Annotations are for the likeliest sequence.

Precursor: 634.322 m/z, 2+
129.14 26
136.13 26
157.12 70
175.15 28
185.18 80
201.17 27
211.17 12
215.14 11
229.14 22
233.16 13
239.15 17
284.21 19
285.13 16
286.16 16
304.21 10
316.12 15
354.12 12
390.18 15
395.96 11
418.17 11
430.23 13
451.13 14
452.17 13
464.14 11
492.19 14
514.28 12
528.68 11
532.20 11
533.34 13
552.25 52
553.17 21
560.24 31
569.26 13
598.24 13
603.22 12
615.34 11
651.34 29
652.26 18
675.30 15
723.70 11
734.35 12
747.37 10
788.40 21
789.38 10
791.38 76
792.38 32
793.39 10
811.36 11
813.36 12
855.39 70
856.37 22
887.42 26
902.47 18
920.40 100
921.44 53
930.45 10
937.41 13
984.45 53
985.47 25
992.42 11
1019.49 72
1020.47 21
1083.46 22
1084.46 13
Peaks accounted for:
ion	m/z
b(2)	185.18
y(7)	855.39
a(2) or y(1)-H2O	157.12
y(8)	984.45
y(4)	552.25
y(5)	651.34
y(1)	175.15
y(8) 13C	985.47
y(9)	1083.46
y(7) 13C	856.37
y(4) 13C	553.17
b(3)	284.21
y(2)-H2O	286.16
y(3)	451.13
y(9) 13C	1084.46
y(2)	304.21
Putative peptide: ALVEGM[+15.9949]VTFER
Match confidence: 99%
Mods: oxidation on M6
Theoretical neutral mass: 1266.6278 Da
Protein match: Large ribosomal subunit protein bL27 (rpmA, Q10ZG7)
Location: 61-71
Specificity: one end was not made by the enzyme

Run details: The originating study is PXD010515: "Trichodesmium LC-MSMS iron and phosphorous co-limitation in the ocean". The sample was sourced from Trichodesmium erythraeum IMS101. The sample: strain: IMS101. Digestion of the proteins employed trypsin. Data were collected on Orbitrap Fusion. Expect fragment mass errors of up to 0.5 m/z.